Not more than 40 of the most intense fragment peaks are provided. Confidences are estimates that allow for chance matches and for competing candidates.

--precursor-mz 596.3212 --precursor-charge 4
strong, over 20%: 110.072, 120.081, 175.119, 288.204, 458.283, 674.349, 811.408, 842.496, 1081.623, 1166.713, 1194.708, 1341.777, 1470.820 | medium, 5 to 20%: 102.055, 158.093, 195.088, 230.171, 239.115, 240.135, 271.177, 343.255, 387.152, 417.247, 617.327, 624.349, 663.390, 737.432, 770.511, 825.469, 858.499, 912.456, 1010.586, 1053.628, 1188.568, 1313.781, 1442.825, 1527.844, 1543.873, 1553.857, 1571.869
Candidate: [+229.1629]-LDLRDPAALFETHGAEEIR (firm, 99%)
Monoisotopic mass: 2381.2542 Da | Error: +0.6 ppm | Explained intensity: 95% | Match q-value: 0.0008 | Protein's organism: Homo sapiens | Order not shown by the fragments: L3-D5, P6-A7, A15-E16
Identified fragments:
110.072  imm. H
674.349  y6
458.283  b2
1194.708  b9
1081.623  b8
120.081  imm. F
288.204  y2
811.408  y7
1470.820  b11
842.496  b5
1341.777  b10
1166.713  a9
175.119  y1
230.171  cleaved tag
1053.628  a8
912.456  y8
1442.825  a11
1553.857  b12-H2O
1313.781  a10
617.327  y5
1010.586  b7
825.469  b5-NH3
102.055  imm. E
195.088  internal-HG
417.247  y3
1571.869  b12
271.177  y2-NH3
343.255  b1
1543.873  a12
239.115  internal-TH
158.093  y1-NH3
240.135  internal-PAA
1188.568  y10
387.152  internal-GAEE

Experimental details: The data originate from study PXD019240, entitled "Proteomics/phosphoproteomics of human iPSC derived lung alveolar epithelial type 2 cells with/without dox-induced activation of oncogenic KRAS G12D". Source organism: Homo sapiens. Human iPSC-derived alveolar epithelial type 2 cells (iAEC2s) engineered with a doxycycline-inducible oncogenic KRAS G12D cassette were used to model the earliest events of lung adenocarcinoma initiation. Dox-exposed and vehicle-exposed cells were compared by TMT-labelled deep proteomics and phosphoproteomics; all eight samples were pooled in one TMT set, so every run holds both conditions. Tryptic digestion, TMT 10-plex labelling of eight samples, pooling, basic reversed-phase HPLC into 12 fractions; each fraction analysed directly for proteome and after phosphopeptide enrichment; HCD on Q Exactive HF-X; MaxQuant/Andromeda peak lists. The sample: strain: iPSC line with NKX2-1 GFP and SFTPC tdTomato reporters; material: iPSC-derived alveolar epithelial type 2 cells; genotype: doxycycline-inducible KRAS G12D in AAVS1; extract: whole proteome; tmt mix: doxycycline vs vehicle. Digested with trypsin. Mass spectrometer used: Q Exactive HF-X. Fragments with a clear isotope pattern were recalculated as singly charged ions.